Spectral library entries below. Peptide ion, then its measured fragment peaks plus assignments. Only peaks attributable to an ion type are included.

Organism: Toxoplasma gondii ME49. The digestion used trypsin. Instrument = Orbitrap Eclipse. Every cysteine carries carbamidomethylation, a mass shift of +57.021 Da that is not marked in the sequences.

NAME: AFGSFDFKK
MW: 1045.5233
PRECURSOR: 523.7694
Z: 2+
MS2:
[84.080] 7.2 imm K-NH3
[120.081] 75.6 imm F
[129.102] 18.2 y1-H2O
[147.113] 3.5 y1
[191.118] 73.1 a2
[205.097] 3.4 int(FG)
[219.113] 16.7 b2
[275.208] 6.1 y2
[276.171] 8.5 int(FK)
[414.713] 4.4 y7++
[422.277] 10.2 y3
[479.247] 6.7 y8-H2O++
[488.254] 23.3 y8++
[519.294] 7.3 y4-H2O
[537.304] 6.2 y4
[684.369] 9.4 y5
[771.400] 10.9 y6
[810.412] 6.7 y7-H2O
[828.425] 100.0 y7
[975.496] 9.2 y8
$$$$
Certainty: 0.99

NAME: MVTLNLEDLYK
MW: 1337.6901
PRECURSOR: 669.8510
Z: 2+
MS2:
[102.055] 20.8 imm E
[104.052] 17.9 imm M
[129.102] 37.4 y1-H2O
[130.086] 12.9 y1-NH3
[136.075] 43.0 imm Y
[147.113] 24.8 y1
[187.144] 42.6 int(TL-CO)
[197.129] 16.5 int(TL-H2O)
[201.123] 31.0 int(VT)
[203.121] 100.0 a2
[215.139] 24.7 int(TL)
[231.116] 38.0 b2
[314.154] 21.3 b3-H2O
[332.164] 20.6 b3
[538.281] 22.6 y4
[667.326] 20.3 y5
[894.455] 78.5 y7
[1007.543] 41.2 y8
[1108.588] 84.7 y9
[1207.640] 21.6 y10
$$$$
Certainty: 0.99

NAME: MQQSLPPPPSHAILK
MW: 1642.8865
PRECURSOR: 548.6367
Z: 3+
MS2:
[104.052] 15.8 imm M
[110.071] 19.8 imm H
[129.102] 30.9 y1-H2O
[147.112] 18.5 y1
[187.144] 100.0 y3++
[260.106] 25.4 b2
[431.760] 28.1 y8++
[457.187] 18.7 b4-H2O
[480.288] 44.1 y9++
[528.815] 54.9 y10++
[570.272] 23.1 b5-H2O
[588.281] 43.3 b5
[603.326] 19.0 int(PPSHAI)
[765.462] 59.3 y7
[862.516] 95.7 y8
[959.569] 51.6 y9
[1056.624] 33.3 y10
$$$$
Certainty: 0.99